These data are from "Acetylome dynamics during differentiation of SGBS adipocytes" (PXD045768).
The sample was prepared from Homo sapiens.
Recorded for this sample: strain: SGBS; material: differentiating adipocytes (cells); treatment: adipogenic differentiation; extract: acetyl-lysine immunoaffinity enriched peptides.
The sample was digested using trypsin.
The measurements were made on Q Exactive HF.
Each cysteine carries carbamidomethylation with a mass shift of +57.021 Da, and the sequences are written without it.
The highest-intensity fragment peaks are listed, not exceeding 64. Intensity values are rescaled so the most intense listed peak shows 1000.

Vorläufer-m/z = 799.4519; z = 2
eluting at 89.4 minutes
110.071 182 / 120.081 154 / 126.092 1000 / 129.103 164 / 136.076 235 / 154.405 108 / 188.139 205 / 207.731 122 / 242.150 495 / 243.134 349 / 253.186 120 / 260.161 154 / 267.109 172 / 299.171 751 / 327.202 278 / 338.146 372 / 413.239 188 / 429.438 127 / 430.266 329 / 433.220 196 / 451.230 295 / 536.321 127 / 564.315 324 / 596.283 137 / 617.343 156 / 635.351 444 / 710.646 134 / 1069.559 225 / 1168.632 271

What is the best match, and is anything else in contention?
EHALLAYTLGVK(ac)QL
Match probability: 99%

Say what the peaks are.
[(110.071, "immonium H"), (126.092, "immonium K(ac)-NH3"), (136.076, "immonium Y"), (242.150, "y2-H2O"), (243.134, "y2-NH3"), (260.161, "y2"), (267.109, "b2"), (299.171, "K(ac)Q internal"), (327.202, "GVK(ac) internal"), (338.146, "b3"), (413.239, "y3-NH3"), (430.266, "y3"), (433.220, "b4-H2O"), (451.230, "b4"), (536.321, "a5"), (564.315, "b5"), (617.343, "b6-H2O"), (635.351, "b6"), (1069.559, "b10"), (1168.632, "b11")]